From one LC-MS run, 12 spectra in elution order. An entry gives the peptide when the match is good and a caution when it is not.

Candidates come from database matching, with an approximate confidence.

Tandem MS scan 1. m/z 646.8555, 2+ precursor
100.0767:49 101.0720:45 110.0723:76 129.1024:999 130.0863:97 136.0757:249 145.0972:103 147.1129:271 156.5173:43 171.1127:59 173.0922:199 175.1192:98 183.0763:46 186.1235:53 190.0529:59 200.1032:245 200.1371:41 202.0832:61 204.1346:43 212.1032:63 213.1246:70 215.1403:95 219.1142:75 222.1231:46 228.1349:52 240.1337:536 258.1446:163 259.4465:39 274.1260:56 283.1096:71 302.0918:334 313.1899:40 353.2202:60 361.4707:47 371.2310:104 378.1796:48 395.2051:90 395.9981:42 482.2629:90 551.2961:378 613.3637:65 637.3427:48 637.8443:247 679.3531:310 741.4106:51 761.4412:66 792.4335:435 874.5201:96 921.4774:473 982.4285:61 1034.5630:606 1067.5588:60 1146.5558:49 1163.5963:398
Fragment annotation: 1034.5630 y_9, 240.1337 b_2-H2O, 921.4774 y_8, 792.4335 y_7, 1163.5963 y_10, 551.2961 y_5, 679.3531 y_6, 136.0757 imm(Y), 637.8443 parent-NH3 2+, 258.1446 b_2, 371.2310 b_3, 175.1192 y_1, 395.2051 y_3, 482.2629 b_4-H2O, 613.3637 b_5, 353.2202 b_3-H2O, 741.4106 b_6, 378.1796 y_3-NH3, 637.3427 parent-H2O 2+, 101.0720 imm(Q)
Call: KELELQGVGYR via the M+1 peak (99%)

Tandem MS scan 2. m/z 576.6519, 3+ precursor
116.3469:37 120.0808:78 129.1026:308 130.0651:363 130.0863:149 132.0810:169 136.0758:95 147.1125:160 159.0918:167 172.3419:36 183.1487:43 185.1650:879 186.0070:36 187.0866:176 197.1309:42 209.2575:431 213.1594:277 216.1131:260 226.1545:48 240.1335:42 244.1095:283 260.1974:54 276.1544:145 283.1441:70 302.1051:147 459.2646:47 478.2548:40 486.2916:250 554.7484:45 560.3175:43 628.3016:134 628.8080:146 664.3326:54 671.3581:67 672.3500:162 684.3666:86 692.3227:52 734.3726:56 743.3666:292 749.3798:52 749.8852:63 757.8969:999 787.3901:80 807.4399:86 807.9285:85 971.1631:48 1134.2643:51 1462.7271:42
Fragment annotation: 757.8969 y_12 2+, 185.1650 a_2, 129.1026 y_1-H2O, 213.1594 b_2, 159.0918 imm(W), 147.1125 y_1, 130.0863 y_1-NH3, 807.4399 y_13 2+, 684.3666 y_11 2+, 120.0808 imm(F), 671.3581 y_5-H2O, 749.8852 y_12-NH3 2+ M+1, 734.3726 b_12 2+, 260.1974 y_2, 749.3798 y_12-NH3 2+, 560.3175 y_4
Call: LVFIRHGQSEWNLK via the M+1 peak (90%)

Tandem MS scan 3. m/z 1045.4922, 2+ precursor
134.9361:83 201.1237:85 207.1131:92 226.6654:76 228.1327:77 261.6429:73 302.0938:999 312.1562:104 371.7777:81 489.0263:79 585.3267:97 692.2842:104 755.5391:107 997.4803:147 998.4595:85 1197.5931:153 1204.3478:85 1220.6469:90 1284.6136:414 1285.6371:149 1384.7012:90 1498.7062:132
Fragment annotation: 1284.6136 y_11, 1197.5931 y_10, 997.4803 y_8, 1498.7062 y_13, 312.1562 b_3-H2O, 201.1237 b_2
Call: ISEFN(deam)DVSSINNYQM(ox)ALK (75%) or ISEFNDVSSINNYQM(ox)ALK via the M+1 peak (10%)

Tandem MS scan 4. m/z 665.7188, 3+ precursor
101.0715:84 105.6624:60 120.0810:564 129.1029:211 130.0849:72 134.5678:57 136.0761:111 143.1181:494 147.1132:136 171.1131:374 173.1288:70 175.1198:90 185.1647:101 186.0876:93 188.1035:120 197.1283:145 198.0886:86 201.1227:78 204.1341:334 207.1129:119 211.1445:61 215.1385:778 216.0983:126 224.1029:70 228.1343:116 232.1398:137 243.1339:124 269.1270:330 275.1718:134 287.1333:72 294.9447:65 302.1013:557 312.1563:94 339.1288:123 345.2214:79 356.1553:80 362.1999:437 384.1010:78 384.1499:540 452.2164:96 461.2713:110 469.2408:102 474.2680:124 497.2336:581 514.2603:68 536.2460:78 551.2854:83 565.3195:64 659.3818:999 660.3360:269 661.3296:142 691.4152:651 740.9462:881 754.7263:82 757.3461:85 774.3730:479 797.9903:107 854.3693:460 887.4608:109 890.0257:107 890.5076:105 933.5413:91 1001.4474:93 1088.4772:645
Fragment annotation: 659.3818 parent-H2O 3+, 740.9462 y_15 2+, 691.4152 y_14 2+, 497.2336 b_5-NH3, 384.1499 b_4-NH3, 143.1181 int. GL-CO, 362.1999 y_4, 171.1131 int. GL, 204.1341 y_2, 269.1270 b_3-H2O, 129.1029 y_1-H2O, 197.1283 int. PV, 147.1132 y_1, 275.1718 y_3, 216.0983 b_2, 188.1035 a_2, 228.1343 int. NI, 461.2713 y_5, 890.0257 y_18 2+, 312.1563 int. PVD, 186.0876 int. AN, 933.5413 y_19 2+, 198.0886 b_2-H2O, 101.0715 a_1, 130.0849 y_1-NH3, 287.1333 b_3, 514.2603 b_5
Call: QSANIVGLRPVDVALVSAGK via the M+1 peak (99%)

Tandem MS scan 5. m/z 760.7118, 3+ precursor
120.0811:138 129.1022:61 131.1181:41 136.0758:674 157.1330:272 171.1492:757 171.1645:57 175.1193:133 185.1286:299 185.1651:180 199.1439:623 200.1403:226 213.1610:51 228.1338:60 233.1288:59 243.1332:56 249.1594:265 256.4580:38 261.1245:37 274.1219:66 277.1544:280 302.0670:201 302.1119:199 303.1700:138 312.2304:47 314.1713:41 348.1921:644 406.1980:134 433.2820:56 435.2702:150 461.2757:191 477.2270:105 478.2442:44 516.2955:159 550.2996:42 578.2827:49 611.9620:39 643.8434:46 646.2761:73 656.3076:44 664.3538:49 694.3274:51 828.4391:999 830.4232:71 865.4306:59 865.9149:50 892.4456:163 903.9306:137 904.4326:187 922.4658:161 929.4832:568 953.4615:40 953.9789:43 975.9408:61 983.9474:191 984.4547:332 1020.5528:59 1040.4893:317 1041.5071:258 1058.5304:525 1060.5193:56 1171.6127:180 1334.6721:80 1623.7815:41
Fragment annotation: 171.1492 a_2, 199.1439 b_2, 984.4547 y_16 2+ M+1, 1040.4893 y_17 2+, 983.9474 y_16 2+, 904.4326 y_15 2+ M+1, 892.4456 y_7, 435.2702 y_3, 120.0811 imm(F), 903.9306 y_15 2+, 175.1193 y_1, 1020.5528 y_8, 664.3538 y_5, 312.2304 b_3, 550.2996 y_4
Call: VVIC(cam)DNNSENIKDINDLFR via the M+2 peak (99%)

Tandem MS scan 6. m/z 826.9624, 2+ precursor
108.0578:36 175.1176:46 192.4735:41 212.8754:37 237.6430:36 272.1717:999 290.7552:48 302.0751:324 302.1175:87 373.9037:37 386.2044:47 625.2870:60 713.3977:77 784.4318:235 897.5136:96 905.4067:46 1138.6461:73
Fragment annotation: 272.1717 y_2, 784.4318 y_8, 897.5136 y_9, 713.3977 y_7, 1138.6461 y_11, 625.2870 b_6-NH3, 386.2044 b_4, 175.1176 y_1
Call: GLNTQQIIAGVGLDPR via the M+1 peak (90%)

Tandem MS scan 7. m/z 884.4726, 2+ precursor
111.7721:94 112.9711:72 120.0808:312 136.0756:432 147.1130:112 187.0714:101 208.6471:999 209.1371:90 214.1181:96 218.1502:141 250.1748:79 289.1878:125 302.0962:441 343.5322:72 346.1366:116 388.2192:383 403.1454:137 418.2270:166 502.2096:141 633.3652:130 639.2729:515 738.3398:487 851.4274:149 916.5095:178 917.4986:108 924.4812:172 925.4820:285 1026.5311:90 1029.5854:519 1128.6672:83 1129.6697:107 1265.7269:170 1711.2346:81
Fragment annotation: 1029.5854 y_10, 639.2729 b_6, 738.3398 b_7, 916.5095 y_9, 1265.7269 y_12, 418.2270 y_4, 851.4274 b_8, 218.1502 y_2, 502.2096 b_5, 403.1454 b_4, 633.3652 y_12 2+, 289.1878 y_3, 147.1130 y_1, 1129.6697 y_11 M+1, 187.0714 b_2, 1128.6672 y_11
Call: DATDVHVIAQSLVEAAK via the M+1 peak (99%)

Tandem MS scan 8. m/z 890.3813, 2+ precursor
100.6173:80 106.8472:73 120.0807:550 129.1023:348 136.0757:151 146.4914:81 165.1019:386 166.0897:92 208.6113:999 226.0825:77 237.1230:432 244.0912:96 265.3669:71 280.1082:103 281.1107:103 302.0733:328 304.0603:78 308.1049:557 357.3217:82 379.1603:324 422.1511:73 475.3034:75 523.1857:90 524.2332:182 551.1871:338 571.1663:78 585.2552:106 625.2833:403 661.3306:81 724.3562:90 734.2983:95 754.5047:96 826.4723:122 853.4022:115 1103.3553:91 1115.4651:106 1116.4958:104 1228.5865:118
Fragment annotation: 308.1049 b_2, 120.0807 imm(F), 625.2833 y_5, 551.1871 b_4, 524.2332 y_4, 1228.5865 y_10, 853.4022 y_7, 281.1107 y_2, 280.1082 a_2, 724.3562 y_6, 422.1511 b_3
Call: FC(cam)NEIDFEVTKDDF via the M+1 peak (99%)

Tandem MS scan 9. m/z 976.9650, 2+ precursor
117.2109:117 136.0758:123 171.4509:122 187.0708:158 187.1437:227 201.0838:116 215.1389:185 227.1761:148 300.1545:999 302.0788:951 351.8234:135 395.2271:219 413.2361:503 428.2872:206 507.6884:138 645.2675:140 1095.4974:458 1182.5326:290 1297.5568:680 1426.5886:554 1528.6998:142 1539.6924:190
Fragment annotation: 300.1545 b_3, 1297.5568 y_11, 1426.5886 y_12, 413.2361 b_4, 1095.4974 y_9, 1182.5326 y_10, 395.2271 b_4-H2O, 1539.6924 y_13, 187.0708 b_2, 227.1761 int. II, 136.0758 imm(Y)
Call: EGIILEDSPEDYEMLAK via the M+1 peak (90%)

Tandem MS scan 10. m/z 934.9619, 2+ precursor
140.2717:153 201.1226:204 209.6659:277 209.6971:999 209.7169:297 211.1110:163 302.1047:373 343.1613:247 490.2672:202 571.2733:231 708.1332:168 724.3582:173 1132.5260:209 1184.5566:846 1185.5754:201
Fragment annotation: 1184.5566 y_10, 343.1613 int. VNE, 571.2733 b_5, 201.1226 a_2, 490.2672 y_4, 724.3582 y_6, 211.1110 b_2-H2O
Call: EVVNEIAELM(ox)AYEVSR via the M+1 peak (85%) or another sequence or form (15%)

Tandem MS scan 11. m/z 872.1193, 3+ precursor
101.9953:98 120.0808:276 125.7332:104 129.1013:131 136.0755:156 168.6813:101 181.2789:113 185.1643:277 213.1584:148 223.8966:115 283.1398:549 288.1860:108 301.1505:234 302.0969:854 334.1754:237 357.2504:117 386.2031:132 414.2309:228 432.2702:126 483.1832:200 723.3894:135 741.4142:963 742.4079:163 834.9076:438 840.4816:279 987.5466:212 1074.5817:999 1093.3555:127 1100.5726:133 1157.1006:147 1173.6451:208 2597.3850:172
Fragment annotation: 283.1398 b_3-H2O, 834.9076 y_14 2+, 120.0808 imm(F), 334.1754 int. VAY, 301.1505 b_3, 414.2309 b_4, 136.0755 imm(Y), 1157.1006 y_20 2+, 1100.5726 y_19 2+, 129.1013 y_1-H2O
Call: ATQIVAYVVPKENEFESEFALTK via the M+1 peak (60%) or another sequence or form (40%)

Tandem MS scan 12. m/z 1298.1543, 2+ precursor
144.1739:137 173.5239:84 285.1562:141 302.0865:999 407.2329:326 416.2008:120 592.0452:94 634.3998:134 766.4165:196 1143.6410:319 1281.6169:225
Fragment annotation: 407.2329 y_3, 1143.6410 y_10, 285.1562 b_3, 634.3998 y_5, 416.2008 b_4
Call: GVQMMLDAVNDYLPSPLDVKPYK via the M+2 peak (50%) or GVQMMLDAVN(deam)DYLPSPLDVKPYK via the M+1 peak (10%) or another sequence or form (40%)

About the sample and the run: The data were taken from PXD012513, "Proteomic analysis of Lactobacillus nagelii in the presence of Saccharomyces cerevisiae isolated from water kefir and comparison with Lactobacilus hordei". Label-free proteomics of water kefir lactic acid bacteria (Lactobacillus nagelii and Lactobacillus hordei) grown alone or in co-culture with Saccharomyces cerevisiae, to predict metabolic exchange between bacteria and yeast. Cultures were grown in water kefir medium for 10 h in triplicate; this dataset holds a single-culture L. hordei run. Experimental condition: organism: Liquorilactobacillus hordei; strain: TMW 1.1822; material: whole culture cells; treatment: none (single culture); time: 10 hour; medium: water kefir medium. Enzymatic digestion was performed using trypsin. Which instrument and fragmentation? Q Exactive HF and HCD.